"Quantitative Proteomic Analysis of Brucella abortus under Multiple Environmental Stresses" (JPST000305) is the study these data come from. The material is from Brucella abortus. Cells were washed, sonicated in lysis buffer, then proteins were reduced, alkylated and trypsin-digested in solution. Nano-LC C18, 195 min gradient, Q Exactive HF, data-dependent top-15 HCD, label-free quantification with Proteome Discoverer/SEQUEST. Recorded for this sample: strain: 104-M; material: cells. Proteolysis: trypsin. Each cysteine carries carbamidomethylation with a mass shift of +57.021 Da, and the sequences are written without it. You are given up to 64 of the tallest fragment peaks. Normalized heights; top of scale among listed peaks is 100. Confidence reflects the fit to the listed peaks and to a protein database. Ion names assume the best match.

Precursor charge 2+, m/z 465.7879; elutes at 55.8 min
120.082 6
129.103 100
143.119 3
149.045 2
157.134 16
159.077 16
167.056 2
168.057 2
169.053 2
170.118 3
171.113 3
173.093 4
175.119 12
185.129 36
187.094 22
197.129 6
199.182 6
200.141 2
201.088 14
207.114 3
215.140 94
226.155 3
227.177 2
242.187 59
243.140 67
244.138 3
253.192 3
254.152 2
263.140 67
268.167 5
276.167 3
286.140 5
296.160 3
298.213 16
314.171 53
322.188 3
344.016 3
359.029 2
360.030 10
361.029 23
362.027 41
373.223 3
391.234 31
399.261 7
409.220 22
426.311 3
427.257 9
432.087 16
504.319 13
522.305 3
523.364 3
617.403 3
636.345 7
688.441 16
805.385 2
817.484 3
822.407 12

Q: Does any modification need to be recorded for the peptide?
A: No.

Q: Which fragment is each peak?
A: 263.140 = y2, 391.234 = y3, 504.319 = y4, 617.403 = y5, 688.441 = y6, 817.484 = y7, 314.171 = b3, 427.257 = b4, 373.223 = y3-H2O, 296.160 = b3-H2O, 215.140 = a2, 399.261 = a4, 298.213 = int(AII), 426.311 = int(AIIK), 120.082 = immonium F

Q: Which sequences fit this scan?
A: IEAIIKPF [0.99]

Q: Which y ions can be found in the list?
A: y2, y3, y4, y5, y6 and y7.

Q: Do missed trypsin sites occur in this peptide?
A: None present.

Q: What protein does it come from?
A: Nitrogen regulatory protein P-II (glnB, Q57DC4), residues 4 to 11.